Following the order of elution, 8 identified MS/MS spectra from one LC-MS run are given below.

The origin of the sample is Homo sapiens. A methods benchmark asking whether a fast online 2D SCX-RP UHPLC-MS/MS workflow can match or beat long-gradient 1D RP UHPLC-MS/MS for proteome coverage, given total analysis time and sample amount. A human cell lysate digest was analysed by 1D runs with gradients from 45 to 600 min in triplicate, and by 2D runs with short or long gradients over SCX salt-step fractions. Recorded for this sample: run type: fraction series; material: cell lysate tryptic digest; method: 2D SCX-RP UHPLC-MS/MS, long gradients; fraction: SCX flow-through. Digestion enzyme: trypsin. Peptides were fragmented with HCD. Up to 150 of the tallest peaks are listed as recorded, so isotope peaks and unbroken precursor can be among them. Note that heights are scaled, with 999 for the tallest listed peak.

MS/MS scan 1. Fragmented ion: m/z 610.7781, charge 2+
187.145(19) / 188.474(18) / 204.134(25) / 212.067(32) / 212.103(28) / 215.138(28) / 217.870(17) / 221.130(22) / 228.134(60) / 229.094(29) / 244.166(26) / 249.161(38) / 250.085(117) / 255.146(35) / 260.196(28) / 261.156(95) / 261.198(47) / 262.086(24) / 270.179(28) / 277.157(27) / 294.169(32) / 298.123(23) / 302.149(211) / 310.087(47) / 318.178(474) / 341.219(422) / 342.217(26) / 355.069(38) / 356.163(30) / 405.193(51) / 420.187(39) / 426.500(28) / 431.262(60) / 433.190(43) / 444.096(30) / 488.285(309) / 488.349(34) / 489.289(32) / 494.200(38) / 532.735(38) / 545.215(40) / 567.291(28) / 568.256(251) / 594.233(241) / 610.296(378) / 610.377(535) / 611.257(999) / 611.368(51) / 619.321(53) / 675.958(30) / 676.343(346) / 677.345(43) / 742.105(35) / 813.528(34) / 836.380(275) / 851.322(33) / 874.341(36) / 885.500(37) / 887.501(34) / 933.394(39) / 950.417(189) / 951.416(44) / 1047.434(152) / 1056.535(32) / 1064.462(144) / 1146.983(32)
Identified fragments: y2 (204.134), int(GIG) (228.134), int(NN) (229.094), y3 (261.156), y4 (318.178), y5 (431.262), y6 (488.285), y6 isotope (489.289), y11++ (532.735), b4 (545.215), y7 (619.321), y8 (676.343), y8 isotope (677.345), y9 (836.380), y10-NH3 (933.394), y10 (950.417), y10 isotope (951.416), y11-NH3 (1047.434), y11 (1064.462)
Proposed peptides:
1. (+43.01)-LNNC(+57.02)GMGIGGGK | 99%
Modified residues: carbamylation on the N-terminus and carbamidomethylation on C4 | Elemental formula: C47H81N17O17S2 | Calculated mass: 1219.5438 Da | Backbone bonds with an ion: 10 of 11

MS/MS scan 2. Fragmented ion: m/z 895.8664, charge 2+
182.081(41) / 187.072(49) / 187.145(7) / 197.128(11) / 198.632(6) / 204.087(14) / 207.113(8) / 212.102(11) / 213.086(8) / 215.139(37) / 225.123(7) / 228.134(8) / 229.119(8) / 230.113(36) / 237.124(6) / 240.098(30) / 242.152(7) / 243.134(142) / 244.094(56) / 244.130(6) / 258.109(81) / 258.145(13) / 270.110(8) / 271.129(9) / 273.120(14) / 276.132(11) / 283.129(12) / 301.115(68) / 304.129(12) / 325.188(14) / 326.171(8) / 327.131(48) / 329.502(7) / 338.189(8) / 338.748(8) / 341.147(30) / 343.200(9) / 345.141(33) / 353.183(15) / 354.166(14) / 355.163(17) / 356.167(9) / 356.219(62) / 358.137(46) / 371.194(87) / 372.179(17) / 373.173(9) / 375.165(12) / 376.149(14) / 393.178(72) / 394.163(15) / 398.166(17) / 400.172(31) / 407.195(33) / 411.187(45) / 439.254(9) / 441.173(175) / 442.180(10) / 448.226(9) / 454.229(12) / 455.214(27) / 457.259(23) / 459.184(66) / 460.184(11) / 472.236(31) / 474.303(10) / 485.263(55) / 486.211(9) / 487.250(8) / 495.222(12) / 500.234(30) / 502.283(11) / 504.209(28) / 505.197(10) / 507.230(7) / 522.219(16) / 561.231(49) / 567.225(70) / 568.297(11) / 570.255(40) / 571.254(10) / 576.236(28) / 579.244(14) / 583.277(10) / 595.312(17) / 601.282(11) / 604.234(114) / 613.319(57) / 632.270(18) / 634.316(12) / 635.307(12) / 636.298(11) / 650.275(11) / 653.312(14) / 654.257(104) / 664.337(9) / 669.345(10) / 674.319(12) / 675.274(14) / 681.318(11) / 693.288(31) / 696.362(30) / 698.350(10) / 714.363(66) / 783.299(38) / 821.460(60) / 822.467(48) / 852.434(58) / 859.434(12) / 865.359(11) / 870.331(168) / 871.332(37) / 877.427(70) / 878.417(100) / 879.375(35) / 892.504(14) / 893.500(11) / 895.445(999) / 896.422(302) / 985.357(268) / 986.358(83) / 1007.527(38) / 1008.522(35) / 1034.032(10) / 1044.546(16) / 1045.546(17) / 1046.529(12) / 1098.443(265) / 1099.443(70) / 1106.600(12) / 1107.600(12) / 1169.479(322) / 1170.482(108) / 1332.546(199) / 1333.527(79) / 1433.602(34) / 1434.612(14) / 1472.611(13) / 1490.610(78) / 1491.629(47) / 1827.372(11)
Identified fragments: int(GE) (187.072), int(LD) (229.119), int(GEG) (244.094), y2-H2O (258.145), a3 (273.120), b3 (301.115), int(GEGT) (345.141), b4 (358.137), int(GTYA) (393.178), y3 (407.195), b5-H2O (441.173), b5-H2O isotope (442.180), b5 (459.184), b5 isotope (460.184), y4 (567.225), y10-H2O++ (576.236), b6-H2O (604.234), y5 (654.257), b7-H2O (675.274), b7 (693.288), y6 (783.299), y7 (870.331), y7 isotope (871.332), y8 (985.357), y8 isotope (986.358), y9 (1098.443), y9 isotope (1099.443), y10 (1169.479), y10 isotope (1170.482), y11 (1332.546), y12 (1433.602), y12 isotope (1434.612), y13-H2O (1472.611), y13 (1490.610)
Proposed peptides:
1. (+43.01)-AGEGTYALDSESC(+57.02)MEK | 99%
Modified residues: carbamylation on the N-terminus and carbamidomethylation on C13 | Elemental formula: C71H111N19O31S2 | Calculated mass: 1789.7135 Da | Backbone bonds with an ion: 11 of 15

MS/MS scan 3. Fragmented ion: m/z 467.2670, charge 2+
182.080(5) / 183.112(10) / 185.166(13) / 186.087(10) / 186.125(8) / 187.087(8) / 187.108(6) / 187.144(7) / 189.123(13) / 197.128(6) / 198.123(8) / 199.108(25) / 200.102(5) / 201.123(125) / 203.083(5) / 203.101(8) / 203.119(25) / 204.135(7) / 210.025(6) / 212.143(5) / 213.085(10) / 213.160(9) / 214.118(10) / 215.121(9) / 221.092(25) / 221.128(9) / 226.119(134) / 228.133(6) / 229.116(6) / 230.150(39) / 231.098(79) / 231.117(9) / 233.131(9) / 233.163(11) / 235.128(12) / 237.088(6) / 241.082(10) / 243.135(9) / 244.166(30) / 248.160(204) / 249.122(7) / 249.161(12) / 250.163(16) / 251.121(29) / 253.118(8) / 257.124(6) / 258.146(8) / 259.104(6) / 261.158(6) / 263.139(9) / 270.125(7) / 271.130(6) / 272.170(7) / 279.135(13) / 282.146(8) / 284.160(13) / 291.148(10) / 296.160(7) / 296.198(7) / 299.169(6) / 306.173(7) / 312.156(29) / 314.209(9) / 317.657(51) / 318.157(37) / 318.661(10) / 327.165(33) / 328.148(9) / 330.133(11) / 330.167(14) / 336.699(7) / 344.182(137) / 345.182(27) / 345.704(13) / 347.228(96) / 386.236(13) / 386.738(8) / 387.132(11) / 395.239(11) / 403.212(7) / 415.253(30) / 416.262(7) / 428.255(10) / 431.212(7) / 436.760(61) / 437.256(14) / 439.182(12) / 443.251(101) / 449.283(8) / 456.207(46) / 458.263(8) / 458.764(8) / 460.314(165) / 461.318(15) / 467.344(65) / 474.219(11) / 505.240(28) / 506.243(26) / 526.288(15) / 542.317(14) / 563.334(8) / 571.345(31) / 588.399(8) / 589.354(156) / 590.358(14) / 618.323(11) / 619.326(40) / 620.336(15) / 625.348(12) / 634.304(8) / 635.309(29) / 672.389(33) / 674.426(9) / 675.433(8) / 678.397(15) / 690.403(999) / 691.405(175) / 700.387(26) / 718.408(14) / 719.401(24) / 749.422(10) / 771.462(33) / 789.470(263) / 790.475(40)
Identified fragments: int(VT-H2O) (183.112), int(LV-CO) (185.166), int(VT) (201.123), int(TE-CO) (203.101), int(TE-H2O) (213.085), int(LV) (213.160), b2-H2O (226.119), y2-H2O (230.150), int(TE) (231.098), int(EL) (243.135), y2 (248.160), y2 isotope (249.161), int(LVT-H2O) (296.198), int(VTE-H2O) (312.156), int(LVT) (314.209), b3-H2O (327.165), int(VTE) (330.167), y6-H2O++ (336.699), int(TEL) (344.182), int(TEL) isotope (345.182), y6++ (345.704), y3 (347.228), y7-H2O++ (386.236), y7-H2O++ isotope (386.738), y7++ (395.239), int(VTEL) (443.251), b4-H2O (456.207), precursor-H2O++ (458.263), precursor-H2O++ isotope (458.764), y4 (460.314), y4 isotope (461.318), b4 (474.219), y5-H2O (571.345), y5 (589.354), y5 isotope (590.358), y6-H2O (672.389), y6 (690.403), y6 isotope (691.405), y7-H2O (771.462), y7 (789.470), y7 isotope (790.475)
Proposed peptides:
1. (+43.01)-TVTELVTK | 99%
Modified residues: carbamylation on the N-terminus | Elemental formula: C40H72N10O15 | Calculated mass: 932.5179 Da | Backbone bonds with an ion: 6 of 7

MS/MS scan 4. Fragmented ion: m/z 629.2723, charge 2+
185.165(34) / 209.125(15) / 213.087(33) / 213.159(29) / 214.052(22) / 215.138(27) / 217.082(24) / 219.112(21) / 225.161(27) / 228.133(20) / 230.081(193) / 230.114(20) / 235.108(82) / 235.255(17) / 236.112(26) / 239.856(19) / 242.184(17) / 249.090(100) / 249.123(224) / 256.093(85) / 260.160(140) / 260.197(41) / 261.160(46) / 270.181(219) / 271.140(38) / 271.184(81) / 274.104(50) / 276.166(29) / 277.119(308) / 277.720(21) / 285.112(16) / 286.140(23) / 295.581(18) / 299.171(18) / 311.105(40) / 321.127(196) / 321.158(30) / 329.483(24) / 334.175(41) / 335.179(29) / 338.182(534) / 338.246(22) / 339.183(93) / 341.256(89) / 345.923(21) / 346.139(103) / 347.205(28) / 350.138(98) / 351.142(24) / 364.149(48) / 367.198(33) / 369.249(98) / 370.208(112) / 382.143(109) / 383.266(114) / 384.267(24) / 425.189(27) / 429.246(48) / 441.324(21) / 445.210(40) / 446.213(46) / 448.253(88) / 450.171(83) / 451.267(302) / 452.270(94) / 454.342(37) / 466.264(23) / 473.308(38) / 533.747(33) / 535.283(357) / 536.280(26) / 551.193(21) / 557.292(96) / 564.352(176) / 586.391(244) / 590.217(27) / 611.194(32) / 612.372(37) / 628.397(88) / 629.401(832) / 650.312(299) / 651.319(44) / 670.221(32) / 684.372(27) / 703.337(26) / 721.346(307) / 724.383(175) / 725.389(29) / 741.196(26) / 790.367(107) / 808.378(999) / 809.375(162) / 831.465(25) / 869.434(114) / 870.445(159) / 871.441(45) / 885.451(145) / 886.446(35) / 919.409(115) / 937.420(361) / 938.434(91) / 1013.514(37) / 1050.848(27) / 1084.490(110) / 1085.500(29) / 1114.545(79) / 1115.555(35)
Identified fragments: int(SAD-H2O) (256.093), int(SAD) (274.104), y2 (276.166), b2 (321.127), int(FES-H2O) (346.139), y3 (347.205), int(FES) (364.149), y4 (448.253), b3 (450.171), y10-H2O++ (533.747), y5 (535.283), y6 (650.312), y6 isotope (651.319), y7-H2O (703.337), y7 (721.346), y8-H2O (790.367), y8 (808.378), y8 isotope (809.375), y9-H2O (919.409), y9 (937.420), y10 (1084.490), y10 isotope (1085.500)
Proposed peptides:
1. (+42.01)-MFESADSTATR | 99%
Modified residues: acetylation on the N-terminus | Elemental formula: C51H80N14O21S | Calculated mass: 1256.5343 Da | Backbone bonds with an ion: 9 of 10

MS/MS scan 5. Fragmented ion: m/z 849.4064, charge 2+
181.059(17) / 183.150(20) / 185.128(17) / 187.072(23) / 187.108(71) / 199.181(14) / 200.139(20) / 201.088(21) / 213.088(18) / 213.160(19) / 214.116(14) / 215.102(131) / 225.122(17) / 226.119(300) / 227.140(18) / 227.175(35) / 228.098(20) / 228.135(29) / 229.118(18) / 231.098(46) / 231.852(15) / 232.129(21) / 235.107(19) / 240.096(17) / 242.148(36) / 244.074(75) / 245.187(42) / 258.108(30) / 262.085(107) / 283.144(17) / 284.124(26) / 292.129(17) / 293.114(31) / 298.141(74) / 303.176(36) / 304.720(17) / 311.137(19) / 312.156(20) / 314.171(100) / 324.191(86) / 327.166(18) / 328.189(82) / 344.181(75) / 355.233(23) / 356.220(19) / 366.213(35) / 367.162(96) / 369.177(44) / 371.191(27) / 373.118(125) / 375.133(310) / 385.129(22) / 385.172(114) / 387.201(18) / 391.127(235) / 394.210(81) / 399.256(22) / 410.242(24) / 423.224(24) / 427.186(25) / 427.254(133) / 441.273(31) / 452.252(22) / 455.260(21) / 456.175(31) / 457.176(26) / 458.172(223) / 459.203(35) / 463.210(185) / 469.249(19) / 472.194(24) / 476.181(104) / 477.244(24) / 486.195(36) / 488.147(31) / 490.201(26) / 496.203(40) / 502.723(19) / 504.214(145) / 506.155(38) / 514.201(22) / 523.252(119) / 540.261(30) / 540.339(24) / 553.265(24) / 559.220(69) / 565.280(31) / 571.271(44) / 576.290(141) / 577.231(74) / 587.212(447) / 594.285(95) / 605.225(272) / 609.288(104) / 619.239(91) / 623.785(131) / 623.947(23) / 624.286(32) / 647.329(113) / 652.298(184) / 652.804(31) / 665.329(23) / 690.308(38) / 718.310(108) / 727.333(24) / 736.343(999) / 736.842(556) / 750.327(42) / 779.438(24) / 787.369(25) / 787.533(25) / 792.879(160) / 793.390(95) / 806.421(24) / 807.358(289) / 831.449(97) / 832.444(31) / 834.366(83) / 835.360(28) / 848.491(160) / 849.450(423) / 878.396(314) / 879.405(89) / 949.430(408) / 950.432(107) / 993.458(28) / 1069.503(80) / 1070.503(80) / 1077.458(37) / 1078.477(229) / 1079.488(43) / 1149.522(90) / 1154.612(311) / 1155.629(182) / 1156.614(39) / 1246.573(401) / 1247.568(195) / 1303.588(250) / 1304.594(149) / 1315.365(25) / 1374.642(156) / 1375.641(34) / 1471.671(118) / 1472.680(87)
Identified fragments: int(AL) (185.128), int(AE) (201.088), int(PAG) (226.119), b2 (227.140), int(PAE) (298.141), y2 (303.176), b3 (324.191), int(PAEA) (369.177), int(PAGPA) (394.210), b5 (452.252), y3 (463.210), int(PAGPAE) (523.252), y4 (576.290), y11++ (623.785), y11++ isotope (624.286), y5 (647.329), y12++ (652.298), y12++ isotope (652.804), y14-H2O++ (727.333), y14++ (736.343), y14++ isotope (736.842), y15++ (792.879), y6 (807.358), y7 (878.396), y7 isotope (879.405), y8 (949.430), y8 isotope (950.432), y9 (1078.477), y9 isotope (1079.488), y10 (1149.522), y11 (1246.573), y11 isotope (1247.568), y12 (1303.588), y12 isotope (1304.594), y13 (1374.642), y13 isotope (1375.641), y14 (1471.671), y14 isotope (1472.680)
Proposed peptides:
1. (+42.01)-ALPAGPAEAAC(+57.02)ALC(+57.02)QR | 99%
Modified residues: acetylation on the N-terminus, carbamidomethylation on C11 and carbamidomethylation on C14 | Elemental formula: C70H116N22O23S2 | Calculated mass: 1696.8025 Da | Backbone bonds with an ion: 14 of 15

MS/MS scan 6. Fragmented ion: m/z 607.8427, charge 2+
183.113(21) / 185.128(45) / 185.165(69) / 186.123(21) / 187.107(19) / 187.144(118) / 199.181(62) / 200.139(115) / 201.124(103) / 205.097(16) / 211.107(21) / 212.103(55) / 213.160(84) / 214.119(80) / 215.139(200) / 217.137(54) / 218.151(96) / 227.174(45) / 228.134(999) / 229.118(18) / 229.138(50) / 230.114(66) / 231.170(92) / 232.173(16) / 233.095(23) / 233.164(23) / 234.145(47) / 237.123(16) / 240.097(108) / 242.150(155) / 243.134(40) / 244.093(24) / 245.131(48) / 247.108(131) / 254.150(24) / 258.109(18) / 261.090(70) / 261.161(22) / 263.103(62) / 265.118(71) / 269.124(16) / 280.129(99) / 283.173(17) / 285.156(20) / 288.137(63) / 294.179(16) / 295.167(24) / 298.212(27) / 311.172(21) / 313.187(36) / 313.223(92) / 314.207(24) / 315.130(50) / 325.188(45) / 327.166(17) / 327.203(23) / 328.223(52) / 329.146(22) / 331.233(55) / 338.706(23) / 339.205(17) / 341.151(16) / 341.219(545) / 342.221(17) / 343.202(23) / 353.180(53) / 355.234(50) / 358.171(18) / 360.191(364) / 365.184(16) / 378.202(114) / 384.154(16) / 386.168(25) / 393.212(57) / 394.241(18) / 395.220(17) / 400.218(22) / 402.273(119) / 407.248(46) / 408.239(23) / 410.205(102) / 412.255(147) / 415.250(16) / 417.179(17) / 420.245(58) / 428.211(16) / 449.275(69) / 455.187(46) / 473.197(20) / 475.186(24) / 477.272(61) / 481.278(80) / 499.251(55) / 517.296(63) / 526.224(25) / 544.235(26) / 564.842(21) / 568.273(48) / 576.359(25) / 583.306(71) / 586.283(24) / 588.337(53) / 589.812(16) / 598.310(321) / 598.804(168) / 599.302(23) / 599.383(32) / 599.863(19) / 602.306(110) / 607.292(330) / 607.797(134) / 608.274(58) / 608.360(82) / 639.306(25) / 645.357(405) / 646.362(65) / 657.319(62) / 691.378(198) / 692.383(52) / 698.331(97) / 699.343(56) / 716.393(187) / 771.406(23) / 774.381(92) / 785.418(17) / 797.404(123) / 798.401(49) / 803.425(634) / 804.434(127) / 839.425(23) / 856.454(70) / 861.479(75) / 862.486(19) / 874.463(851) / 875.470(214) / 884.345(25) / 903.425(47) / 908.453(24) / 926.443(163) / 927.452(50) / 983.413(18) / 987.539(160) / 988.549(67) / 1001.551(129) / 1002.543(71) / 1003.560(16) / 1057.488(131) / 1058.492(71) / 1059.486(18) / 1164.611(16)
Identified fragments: int(IA) (185.128), int(LI-CO) (199.181), a2 (200.139), y2-NH3 (201.124), int(ASA-H2O) (212.103), y2 (218.151), int(LI) (227.174), b2 (228.134), b2 isotope (229.138), int(ASA) (230.114), int(GAD) (244.093), int(ADA) (258.109), int(LIA) (298.212), a3 (313.223), y3-NH3 (314.207), int(AGAD) (315.130), y3 (331.233), b3 (341.219), b3 isotope (342.221), y9-H2O++ (393.212), b4-H2O (394.241), y4 (402.273), b4 (412.255), b5-H2O (481.278), y5 (517.296), y6 (588.337), y7 (645.357), y7 isotope (646.362), y8 (716.393), y9-H2O (785.418), y9 (803.425), y9 isotope (804.434), y10-H2O (856.454), y10 (874.463), y10 isotope (875.470), y11 (987.539), y11 isotope (988.549)
Proposed peptides:
1. (+43.01)-ALIASAGADALAK | 99%
Modified residues: carbamylation on the N-terminus | Elemental formula: C52H91N15O18 | Calculated mass: 1213.6667 Da | Backbone bonds with an ion: 10 of 12

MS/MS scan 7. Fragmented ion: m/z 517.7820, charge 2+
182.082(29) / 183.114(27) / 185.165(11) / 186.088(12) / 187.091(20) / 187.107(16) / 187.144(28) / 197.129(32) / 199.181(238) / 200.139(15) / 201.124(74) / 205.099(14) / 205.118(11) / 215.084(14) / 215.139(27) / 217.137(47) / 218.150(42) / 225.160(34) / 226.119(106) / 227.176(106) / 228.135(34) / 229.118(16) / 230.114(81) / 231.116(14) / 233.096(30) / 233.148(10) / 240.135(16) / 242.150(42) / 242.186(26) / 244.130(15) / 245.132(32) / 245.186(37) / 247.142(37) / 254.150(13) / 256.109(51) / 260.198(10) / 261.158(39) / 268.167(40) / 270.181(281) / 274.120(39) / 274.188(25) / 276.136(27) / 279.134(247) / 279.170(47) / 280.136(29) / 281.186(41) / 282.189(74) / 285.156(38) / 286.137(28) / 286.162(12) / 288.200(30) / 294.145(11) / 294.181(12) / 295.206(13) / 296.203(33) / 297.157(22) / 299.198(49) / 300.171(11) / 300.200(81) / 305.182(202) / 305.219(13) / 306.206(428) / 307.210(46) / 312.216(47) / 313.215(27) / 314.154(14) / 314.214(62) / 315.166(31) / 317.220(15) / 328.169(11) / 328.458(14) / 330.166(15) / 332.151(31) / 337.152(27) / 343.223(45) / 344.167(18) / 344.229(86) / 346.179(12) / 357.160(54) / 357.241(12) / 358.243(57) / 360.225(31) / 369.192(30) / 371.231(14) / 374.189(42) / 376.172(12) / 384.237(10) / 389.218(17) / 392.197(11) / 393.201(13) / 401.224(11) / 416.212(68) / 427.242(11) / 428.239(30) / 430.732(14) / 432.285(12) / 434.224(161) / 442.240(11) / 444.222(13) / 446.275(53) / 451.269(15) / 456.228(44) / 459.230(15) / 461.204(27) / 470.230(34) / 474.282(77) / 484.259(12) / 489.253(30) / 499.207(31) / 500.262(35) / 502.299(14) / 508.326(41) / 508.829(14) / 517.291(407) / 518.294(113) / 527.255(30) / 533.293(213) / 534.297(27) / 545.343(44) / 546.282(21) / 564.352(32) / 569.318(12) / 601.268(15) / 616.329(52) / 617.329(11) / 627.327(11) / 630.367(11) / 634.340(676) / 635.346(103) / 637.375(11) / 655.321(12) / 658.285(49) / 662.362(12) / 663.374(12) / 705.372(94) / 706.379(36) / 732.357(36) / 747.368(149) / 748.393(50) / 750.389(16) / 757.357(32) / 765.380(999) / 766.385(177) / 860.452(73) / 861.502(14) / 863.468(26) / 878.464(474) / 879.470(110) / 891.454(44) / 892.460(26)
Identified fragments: y2-H2O (200.139), y2-NH3 (201.124), int(MT-CO) (205.099), int(MT-H2O) (215.084), int(LM-CO) (217.137), y2 (218.150), int(VE) (229.118), int(MT) (233.096), a2 (242.186), int(LM) (245.132), b2 (270.181), y3 (305.182), int(LMT-H2O) (328.169), int(TVE) (330.166), int(LMT) (346.179), y7-H2O++ (374.189), b3 (401.224), y4-H2O (416.212), y8-H2O++ (430.732), y4 (434.224), int(MTVE) (461.204), b4-H2O (484.259), y5 (533.293), y5 isotope (534.297), y6-H2O (616.329), y6-H2O isotope (617.329), y6 (634.340), y6 isotope (635.346), y7-H2O (747.368), y7 (765.380), y7 isotope (766.385), y8-H2O (860.452), y8 (878.464), y8 isotope (879.470)
Proposed peptides:
1. (+43.01)-LLMTVESAK | 99%
Modified residues: carbamylation on the N-terminus | Elemental formula: C44H79N11O15S | Calculated mass: 1033.5478 Da | Backbone bonds with an ion: 7 of 8

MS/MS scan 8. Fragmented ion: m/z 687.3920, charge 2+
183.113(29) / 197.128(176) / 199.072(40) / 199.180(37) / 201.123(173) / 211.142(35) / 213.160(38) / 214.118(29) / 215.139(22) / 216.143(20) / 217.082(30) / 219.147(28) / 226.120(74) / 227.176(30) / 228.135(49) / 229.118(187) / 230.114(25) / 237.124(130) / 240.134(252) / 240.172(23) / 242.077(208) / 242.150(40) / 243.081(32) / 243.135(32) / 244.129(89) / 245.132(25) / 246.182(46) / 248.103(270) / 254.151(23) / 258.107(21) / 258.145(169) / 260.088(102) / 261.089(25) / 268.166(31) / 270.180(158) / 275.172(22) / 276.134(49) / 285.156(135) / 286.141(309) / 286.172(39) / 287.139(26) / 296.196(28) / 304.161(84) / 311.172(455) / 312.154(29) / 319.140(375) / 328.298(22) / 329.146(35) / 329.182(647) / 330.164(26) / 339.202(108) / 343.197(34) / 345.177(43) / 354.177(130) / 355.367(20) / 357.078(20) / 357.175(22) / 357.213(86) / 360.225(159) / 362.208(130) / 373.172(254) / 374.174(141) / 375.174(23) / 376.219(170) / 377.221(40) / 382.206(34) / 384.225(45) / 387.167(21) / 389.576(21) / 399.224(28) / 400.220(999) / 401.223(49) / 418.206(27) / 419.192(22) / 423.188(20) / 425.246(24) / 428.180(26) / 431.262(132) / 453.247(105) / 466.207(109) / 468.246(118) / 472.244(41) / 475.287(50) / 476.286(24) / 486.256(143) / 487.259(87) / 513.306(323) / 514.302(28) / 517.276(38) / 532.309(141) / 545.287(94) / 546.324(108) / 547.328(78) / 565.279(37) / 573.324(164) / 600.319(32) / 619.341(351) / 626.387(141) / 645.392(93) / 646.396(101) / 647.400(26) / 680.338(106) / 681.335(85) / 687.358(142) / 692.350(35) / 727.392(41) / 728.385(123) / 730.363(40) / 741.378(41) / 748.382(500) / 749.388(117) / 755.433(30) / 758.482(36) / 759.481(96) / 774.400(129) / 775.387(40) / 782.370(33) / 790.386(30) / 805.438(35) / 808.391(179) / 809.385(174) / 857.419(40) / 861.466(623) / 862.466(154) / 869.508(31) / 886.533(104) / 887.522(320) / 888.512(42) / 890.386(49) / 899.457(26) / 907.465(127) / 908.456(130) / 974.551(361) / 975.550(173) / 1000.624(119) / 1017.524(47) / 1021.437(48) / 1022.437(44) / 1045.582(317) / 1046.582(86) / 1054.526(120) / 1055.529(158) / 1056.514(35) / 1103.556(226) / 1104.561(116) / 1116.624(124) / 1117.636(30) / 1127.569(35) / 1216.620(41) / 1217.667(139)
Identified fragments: int(ES-H2O) (199.072), int(LL-CO) (199.180), int(NV) (214.118), int(LE-CO) (215.139), int(ES) (217.082), int(TAA-H2O) (226.120), int(LL) (227.176), b2-H2O (240.134), int(LE) (243.135), int(TAA) (244.129), int(TAA) isotope (245.132), y2 (246.182), b2 (258.145), int(ANV) (285.156), b3-H2O (311.172), int(LES-H2O) (312.154), b3 (329.182), int(LES) (330.164), y3-NH3 (343.197), int(TAAL) (357.213), y3 (360.225), b4-H2O (382.206), b4 (400.220), b4 isotope (401.223), y4 (431.262), b5 (513.306), y5-H2O (514.302), y5 (532.309), y6 (619.341), b6 (626.387), y7 (748.382), y7 isotope (749.388), b7 (755.433), y8 (861.466), y8 isotope (862.466), y9 (974.551), y9 isotope (975.550), y10 (1045.582), y10 isotope (1046.582), y11 (1116.624), y11 isotope (1117.636), y12 (1217.667)
Proposed peptides:
1. (+43.01)-LTAALLESTANVK | 99%
Modified residues: carbamylation on the N-terminus | Elemental formula: C59H104N16O21 | Calculated mass: 1372.7562 Da | Backbone bonds with an ion: 11 of 12